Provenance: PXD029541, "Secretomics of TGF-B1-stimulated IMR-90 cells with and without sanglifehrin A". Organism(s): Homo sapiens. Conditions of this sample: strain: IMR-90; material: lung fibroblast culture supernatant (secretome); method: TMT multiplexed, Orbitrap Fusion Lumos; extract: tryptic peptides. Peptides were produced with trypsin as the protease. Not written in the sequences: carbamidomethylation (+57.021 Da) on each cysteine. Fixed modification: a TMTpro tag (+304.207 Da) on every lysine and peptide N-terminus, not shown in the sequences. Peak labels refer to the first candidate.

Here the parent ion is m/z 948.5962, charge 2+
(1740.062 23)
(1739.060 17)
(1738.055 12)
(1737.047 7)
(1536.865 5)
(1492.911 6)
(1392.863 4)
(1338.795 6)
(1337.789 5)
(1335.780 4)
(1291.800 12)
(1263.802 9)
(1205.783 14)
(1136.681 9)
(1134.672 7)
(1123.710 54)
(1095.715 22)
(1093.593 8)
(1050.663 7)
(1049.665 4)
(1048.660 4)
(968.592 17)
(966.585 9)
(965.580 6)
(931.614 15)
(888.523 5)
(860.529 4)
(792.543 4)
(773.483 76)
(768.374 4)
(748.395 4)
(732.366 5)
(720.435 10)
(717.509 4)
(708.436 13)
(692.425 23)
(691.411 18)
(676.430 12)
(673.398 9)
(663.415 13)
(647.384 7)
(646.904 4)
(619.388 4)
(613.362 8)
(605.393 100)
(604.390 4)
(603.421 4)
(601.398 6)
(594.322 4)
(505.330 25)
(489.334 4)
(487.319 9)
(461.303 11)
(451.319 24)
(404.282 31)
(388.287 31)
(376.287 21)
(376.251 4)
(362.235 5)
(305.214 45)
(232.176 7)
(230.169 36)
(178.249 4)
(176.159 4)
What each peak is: y1 +K (451.319), y3 +PG (605.393), y4 +A (676.430), y5 +P (773.483), y6 +K (1205.783), y8 +TW (1492.911), b1 +V (404.282), b2 +T (505.330), b3 +W (691.411), b4 +K (1123.710), b6 +PA (1291.800), b2-18 (487.319), b3-18 (673.398), a1 (376.287), a3 (663.415), a4 (1095.715), a6 (1263.802), int. KPA (601.398), int. WK (619.388), int. TWK (720.435), whole tag (305.214)
Shortlist:
1. VTWKPAPGK (99%)
PTMs: only the fixed ones
Molecular formula: C71[13C]21H149N15[15N]6O20
Calculated mass: 1895.1814 Da
Mass error: -1.9 ppm
Matched intensity: 58%
Cleavages seen: 7 of 8
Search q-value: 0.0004
Species: Homo sapiens
Measured neutral mass: 1895.178 Da
Order not fixed by the main ion series: P7-G8